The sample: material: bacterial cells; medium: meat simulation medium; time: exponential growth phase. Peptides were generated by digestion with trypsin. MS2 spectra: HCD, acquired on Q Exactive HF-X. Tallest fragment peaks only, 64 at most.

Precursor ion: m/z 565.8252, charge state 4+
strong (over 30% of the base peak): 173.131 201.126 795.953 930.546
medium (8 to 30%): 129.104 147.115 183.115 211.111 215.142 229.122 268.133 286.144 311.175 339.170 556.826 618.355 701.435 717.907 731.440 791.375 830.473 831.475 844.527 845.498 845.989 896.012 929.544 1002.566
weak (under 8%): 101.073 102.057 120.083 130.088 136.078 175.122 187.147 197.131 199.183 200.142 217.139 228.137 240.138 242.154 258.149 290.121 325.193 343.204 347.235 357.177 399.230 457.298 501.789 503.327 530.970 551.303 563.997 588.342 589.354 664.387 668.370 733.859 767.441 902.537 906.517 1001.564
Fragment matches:
* 175.122 = y(1)+
* 457.298 = y(4)+
* 668.370 = y(11)++
* 717.907 = y(12)++
* 767.441 = y(13)++
* 795.953 = y(14)++
* 530.970 = y(14)+++
* 563.997 = y(15)+++
* 896.012 = y(16)++
* 229.122 = b(2)+
* 286.144 = b(3)+
* 211.111 = b(2)-H2O+
* 268.133 = b(3)-H2O+
* 339.170 = b(4)-H2O+
* 102.057 = a(1)+
* 201.126 = a(2)+
* 258.149 = a(3)+
* 228.137 = internal VGA
* 242.154 = internal GAL
* 343.204 = internal GALT
* 120.083 = imm(F)
Matches:
1) EVGALTVGVVTRPFTFEGPKR: secure, 99%
Mods: none | Elemental formula: C103H166N28O29 | Calculated mass: 2259.2376 Da | Precursor error: +15.1 ppm | Explained intensity: 39% | Cleavages seen: 10 of 20 | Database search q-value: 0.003 | Neutral mass: 2259.272 Da
Likely also present: GDILIDGVSIK/2 at m/z 565.34, with y(1)+ 147.115, y(3)+ 347.235, b(4)+ 399.230, y(5)+ 503.327, y(6)+ 618.355, y(7)+ 731.440, y(8)+ 844.527